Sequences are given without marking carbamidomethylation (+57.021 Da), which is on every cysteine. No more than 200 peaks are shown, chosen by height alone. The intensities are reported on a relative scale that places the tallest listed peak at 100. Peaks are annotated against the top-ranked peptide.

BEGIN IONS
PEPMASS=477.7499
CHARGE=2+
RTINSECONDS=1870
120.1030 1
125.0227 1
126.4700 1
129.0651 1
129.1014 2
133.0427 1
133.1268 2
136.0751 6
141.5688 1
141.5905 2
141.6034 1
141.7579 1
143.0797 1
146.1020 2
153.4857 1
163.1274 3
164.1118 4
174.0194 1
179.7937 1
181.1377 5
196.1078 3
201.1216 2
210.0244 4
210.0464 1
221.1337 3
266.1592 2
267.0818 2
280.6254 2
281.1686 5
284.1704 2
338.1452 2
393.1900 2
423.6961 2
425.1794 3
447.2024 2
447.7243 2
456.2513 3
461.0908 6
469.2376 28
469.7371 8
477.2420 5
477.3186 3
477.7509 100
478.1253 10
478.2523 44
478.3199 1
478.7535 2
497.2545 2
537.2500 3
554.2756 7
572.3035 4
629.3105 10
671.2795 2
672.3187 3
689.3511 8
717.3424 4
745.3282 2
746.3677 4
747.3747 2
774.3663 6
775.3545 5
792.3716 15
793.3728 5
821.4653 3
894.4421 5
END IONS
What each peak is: 181.1377 y1, 629.3105 y7, 792.3716 y8, 497.2545 b5, 554.2756 b6, 717.3424 b7, 774.3663 b8, 163.1274 y1-H2O, 164.1118 y1-NH3, 221.1337 y2-NH3, 775.3545 y8-NH3, 537.2500 b6-NH3, 746.3677 a8, 469.2376 p-NH3++, 477.7509 p++, 136.0751 immonium Y, 469.7371 p-NH3++ isotope, 478.2523 p++ isotope, 478.7535 p++ 2nd isotope, 747.3747 a8 isotope, 793.3728 y8 isotope
Proposed sequence: R(+6.02)YGGGGYGR(+6.02)
ID confidence: 99%
Calculated monoisotopic mass: 953.4870 Da
Precursor error: -1.9 ppm
Bonds covered: 6 of 8
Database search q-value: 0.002
Protein match: Serine/arginine-rich splicing factor 2 (SRSF2, Q01130)
Position in protein: 109-117
Protein's organism: Homo sapiens
Order not shown by the fragments: none

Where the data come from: Species of origin: Homo sapiens. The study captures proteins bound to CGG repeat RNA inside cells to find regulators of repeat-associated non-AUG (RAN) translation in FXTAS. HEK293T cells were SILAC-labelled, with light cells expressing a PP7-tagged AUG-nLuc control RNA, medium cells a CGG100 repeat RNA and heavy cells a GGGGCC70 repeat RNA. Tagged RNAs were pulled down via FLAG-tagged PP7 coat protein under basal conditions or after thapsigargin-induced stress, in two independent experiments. Recorded for this sample: strain: HEK293T; material: cells; extract: FLAG pull-down of PP7-tagged RNA. Digest: trypsin. Mass spectrometer Orbitrap Fusion, fragmentation HCD.